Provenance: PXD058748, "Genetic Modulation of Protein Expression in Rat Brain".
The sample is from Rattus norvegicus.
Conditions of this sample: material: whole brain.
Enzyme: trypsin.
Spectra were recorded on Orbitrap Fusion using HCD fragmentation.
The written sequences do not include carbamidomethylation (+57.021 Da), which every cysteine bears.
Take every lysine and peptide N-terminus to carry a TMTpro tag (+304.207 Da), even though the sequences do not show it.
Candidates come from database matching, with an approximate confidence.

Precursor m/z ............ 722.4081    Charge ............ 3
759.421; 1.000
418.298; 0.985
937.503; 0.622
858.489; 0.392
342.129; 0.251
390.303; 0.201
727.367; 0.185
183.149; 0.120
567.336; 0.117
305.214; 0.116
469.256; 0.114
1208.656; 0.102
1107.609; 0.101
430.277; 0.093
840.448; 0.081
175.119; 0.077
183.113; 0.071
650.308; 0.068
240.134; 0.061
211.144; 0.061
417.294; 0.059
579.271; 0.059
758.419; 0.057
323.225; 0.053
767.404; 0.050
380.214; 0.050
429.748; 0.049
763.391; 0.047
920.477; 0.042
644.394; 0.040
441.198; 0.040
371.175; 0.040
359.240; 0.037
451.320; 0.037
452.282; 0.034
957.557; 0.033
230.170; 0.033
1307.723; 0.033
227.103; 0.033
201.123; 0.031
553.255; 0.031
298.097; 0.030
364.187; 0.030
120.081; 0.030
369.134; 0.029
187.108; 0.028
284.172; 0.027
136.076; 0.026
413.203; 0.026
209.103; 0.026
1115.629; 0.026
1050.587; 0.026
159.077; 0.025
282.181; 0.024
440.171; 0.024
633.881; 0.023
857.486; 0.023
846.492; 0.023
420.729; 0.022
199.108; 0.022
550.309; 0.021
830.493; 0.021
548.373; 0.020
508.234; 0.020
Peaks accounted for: [(175.119, "y1 +R"), (359.240, "y3 +AL"), (430.277, "y4 +A"), (567.336, "y5 +H"), (284.172, "y5++"), (727.367, "y6 +C"), (364.187, "y6++"), (840.448, "y7 +L"), (420.729, "y7++"), (937.503, "y8 +P"), (469.256, "y8++"), (1050.587, "y9 +L"), (1107.609, "y10 +G"), (1208.656, "y11 +T"), (1307.723, "y12 +V"), (418.298, "b1 +I"), (644.394, "b3 +PE"), (759.421, "b4 +D"), (858.489, "b5 +V"), (957.557, "b6 +V"), (1115.629, "b8 +TG"), (550.309, "y5-NH3"), (920.477, "y8-NH3"), (390.303, "a1"), (830.493, "a5"), (159.077, "internal TG"), (183.113, "internal VT-H2O"), (183.149, "internal LP-CO"), (199.108, "internal PE-CO"), (201.123, "internal VT"), (209.103, "internal HA"), (211.144, "internal LP"), (227.103, "internal PE"), (298.097, "internal CH"), (342.129, "internal PED"), (369.134, "internal CHA"), (371.175, "internal PLC"), (440.171, "internal CHAA"), (441.198, "internal PEDV"), (508.234, "internal PLCH"), (579.271, "internal PLCHA"), (650.308, "internal PLCHAA"), (305.214, "intact tag")]
Match: IPEDVVTGLPLCHAALR [99%]
Elemental formula: C90[13C]7H162N24[15N]2O27S
Precursor mass error: +1.2 ppm
Intensity explained: 88%
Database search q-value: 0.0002
Organism: Rattus norvegicus
Residues whose order the peaks leave open: P2-E3, A15-L16